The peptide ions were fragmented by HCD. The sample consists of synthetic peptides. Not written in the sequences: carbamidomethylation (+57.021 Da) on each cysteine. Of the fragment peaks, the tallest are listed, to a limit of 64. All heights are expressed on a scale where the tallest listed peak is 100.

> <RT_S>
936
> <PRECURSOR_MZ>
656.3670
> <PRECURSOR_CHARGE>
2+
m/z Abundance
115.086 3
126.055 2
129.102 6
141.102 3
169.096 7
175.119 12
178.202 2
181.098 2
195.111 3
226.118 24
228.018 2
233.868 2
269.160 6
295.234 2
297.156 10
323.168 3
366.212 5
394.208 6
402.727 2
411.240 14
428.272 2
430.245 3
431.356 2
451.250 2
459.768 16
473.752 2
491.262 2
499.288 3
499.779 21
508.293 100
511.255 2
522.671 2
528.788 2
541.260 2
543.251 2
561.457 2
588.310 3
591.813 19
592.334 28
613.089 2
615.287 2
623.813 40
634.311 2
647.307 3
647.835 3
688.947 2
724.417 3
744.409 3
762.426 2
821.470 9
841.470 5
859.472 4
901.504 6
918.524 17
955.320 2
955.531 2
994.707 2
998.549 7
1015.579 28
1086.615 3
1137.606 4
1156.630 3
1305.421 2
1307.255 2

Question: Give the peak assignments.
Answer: 141.10 is internal-AP-CO; 169.10 is internal-AP; 175.12 is y1; 195.11 is internal-PP; 226.12 is b3; 269.16 is a4; 297.16 is b4; 366.21 is a5; 394.21 is b5; 402.73 is y7-NH3++; 411.24 is y7++; 428.27 is y3; 451.25 is y8-NH3++; 459.77 is y8++; 491.26 is b6; 499.78 is y9-NH3++; 508.29 is y9++; 588.31 is b7; 592.33 is y11++; 724.42 is y6; 821.47 is y7; 901.50 is y8-NH3; 918.52 is y8; 998.55 is y9-NH3; 1015.58 is y9; 1086.62 is y10; 1137.61 is b12

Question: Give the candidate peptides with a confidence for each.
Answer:
- GAPAPPPPAQPRR, probability 0.99

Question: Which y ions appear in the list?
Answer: y1, y3, y6, y7, y8, y9, y10 and y11.

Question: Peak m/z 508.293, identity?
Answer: Identity of m/z 508.293: y9++ - the last 9 residues (PPPPAQPRR), charge 2+.

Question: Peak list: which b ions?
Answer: b3, b4, b5, b6, b7 and b12.